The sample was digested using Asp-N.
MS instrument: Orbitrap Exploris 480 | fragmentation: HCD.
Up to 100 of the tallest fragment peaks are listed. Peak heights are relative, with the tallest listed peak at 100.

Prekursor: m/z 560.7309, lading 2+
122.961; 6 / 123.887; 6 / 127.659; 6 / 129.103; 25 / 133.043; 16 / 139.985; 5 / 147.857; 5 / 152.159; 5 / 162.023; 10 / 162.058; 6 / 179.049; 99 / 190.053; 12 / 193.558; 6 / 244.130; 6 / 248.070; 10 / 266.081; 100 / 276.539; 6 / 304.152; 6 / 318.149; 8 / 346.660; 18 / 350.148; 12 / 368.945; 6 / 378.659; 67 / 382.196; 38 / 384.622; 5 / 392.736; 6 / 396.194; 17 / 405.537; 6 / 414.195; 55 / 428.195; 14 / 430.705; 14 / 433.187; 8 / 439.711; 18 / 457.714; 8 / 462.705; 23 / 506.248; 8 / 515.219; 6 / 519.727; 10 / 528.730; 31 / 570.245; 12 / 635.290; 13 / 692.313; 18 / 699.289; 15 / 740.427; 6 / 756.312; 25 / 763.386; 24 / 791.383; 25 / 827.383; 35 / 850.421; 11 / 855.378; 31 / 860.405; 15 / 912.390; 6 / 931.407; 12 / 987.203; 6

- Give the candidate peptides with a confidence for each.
  [Acetyl]-M[Oxidation]SRHEGVSC[Carbamidomethyl]
Assignment confidence: 0.99
Next best: -

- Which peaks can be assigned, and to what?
  - 133.043: immonium C(cam)
- 162.058: a1
- 179.049: y1
- 190.053: b1
- 244.130: internal GVS
- 248.070: y2-H2O
- 266.081: y2
- 350.148: b5++
- 378.659: b6++
- 428.195: b7++
- 433.187: b3
- 462.705: b8-H2O++
- 506.248: b4-CH4SO
- 528.730: prec-CH4SO++
- 570.245: b4
- 635.290: b5-CH4SO
- 692.313: b6-CH4SO
- 699.289: b5
- 756.312: b6
- 791.383: b7-CH4SO
- 827.383: a7
- 855.378: b7
- 931.407: y8

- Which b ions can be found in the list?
  b1, b3, b4, b5, b6 and b7.

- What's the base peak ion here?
  Ion: y2. m/z: 266.081. Corresponds to the last 2 residues (SC), charge 1+.

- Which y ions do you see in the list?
  y1, y2 and y8.